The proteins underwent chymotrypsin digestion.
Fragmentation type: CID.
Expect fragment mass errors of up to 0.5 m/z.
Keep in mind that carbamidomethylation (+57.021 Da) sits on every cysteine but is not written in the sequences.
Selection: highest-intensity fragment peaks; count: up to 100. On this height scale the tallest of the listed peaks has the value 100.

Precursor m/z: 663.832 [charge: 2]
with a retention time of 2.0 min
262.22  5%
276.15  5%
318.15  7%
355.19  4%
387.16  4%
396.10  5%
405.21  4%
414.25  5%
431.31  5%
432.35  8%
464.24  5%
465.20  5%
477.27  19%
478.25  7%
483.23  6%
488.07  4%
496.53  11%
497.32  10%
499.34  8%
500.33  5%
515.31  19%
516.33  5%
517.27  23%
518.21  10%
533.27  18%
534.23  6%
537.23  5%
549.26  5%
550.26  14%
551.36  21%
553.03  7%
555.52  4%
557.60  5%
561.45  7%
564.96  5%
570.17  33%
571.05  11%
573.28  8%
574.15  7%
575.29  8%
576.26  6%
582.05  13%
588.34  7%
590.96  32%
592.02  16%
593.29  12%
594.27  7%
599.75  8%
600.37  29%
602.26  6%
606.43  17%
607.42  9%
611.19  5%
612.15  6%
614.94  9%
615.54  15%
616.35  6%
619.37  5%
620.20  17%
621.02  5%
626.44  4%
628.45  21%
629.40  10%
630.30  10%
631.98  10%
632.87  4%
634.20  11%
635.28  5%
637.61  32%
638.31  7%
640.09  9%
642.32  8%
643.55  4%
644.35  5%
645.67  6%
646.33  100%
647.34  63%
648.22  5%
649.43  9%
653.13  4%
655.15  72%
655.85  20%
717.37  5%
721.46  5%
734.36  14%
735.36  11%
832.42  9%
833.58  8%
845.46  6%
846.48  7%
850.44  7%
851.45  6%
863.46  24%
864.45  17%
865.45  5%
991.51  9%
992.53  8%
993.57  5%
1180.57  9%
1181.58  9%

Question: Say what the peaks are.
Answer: y2+ = 262.22; b3-H2O+ = 318.15; y7++ = 432.35; b4+ = 464.24; y4+ = 477.27; y4+ iso1 = 478.25; y8++ = 496.53; b9++ = 533.27; y9++ = 570.17; b5-H2O+ = 575.29; y5-H2O+ = 588.34; b10++ = 590.96; b5+ = 593.29; y5+ = 606.43; y5+ iso1 = 607.42; parent-H2O++ = 655.15; y6-NH3+ = 717.37; b6+ = 721.46; y6+ = 734.36; b7-H2O+ = 832.42; y7-H2O+ = 845.46; y7-NH3+ = 846.48; b7+ = 850.44; y7+ = 863.46; y7+ iso1 = 864.45; y8+ = 991.51; b10+ = 1180.57

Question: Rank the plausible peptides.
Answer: STFKEKESQDK (prob. 99%)